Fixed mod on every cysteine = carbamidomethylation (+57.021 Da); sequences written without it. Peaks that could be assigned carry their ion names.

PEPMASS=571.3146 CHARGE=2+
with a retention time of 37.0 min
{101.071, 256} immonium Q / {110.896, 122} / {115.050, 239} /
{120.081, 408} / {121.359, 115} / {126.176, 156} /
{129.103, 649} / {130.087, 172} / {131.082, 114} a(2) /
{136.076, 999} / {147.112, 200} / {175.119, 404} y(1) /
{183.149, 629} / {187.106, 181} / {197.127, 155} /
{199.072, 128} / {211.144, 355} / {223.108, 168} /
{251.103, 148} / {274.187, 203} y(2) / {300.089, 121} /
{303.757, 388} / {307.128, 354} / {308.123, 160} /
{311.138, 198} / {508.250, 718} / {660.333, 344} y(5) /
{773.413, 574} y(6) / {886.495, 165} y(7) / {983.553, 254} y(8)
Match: GTPLIQEEVR, 99%
Molecular formula: C49H84N14O17; Calculated mass: 1140.6139 Da; Explained intensity: 25%; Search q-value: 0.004

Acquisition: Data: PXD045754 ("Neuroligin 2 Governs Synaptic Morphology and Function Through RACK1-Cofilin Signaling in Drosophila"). Species: Drosophila melanogaster. The sample: extract: affinity pull-down. Proteins were cut into peptides with trypsin. Peptides were fragmented with HCD and the spectra were recorded on Q Exactive.